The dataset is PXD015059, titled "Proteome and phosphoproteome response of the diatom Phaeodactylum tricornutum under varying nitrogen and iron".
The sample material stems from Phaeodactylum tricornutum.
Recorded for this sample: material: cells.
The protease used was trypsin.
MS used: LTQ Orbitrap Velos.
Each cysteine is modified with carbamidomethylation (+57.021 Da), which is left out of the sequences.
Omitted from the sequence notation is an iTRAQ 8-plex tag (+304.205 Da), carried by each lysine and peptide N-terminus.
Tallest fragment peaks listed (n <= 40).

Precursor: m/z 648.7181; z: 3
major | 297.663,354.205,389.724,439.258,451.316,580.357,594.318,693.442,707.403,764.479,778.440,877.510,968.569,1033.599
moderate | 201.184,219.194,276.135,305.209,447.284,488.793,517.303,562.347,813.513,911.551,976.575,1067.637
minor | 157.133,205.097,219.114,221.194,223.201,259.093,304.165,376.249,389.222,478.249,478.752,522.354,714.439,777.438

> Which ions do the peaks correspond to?
y1	451.316
y2	580.357
y3	693.442
y4	764.479
y5	911.551
y6	968.569
y7	1067.637
b1	376.249
b2	447.284
b3	594.318
b4	707.403
b5	778.440
b6	877.510
b7	976.575
b8	1033.599
y2-H2O	562.347
b5-CH4SO	714.439
b6-CH4SO	813.513
int. GF	205.097
int. FA	219.114
int. GFA	276.135
int. VGF	304.165
whole tag	305.209

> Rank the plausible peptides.
AAM(ox)LAVVGFALQ(deam)K (confidence 99%)

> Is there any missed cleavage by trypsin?
The peptide contains none.

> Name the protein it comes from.
Uncharacterized protein (PTTT1_LOCUS32895, A0A8J9X8U2), residues 97 to 109.

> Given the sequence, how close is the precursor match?
The error is -2.6 ppm, given a calculated m/z of 648.7198.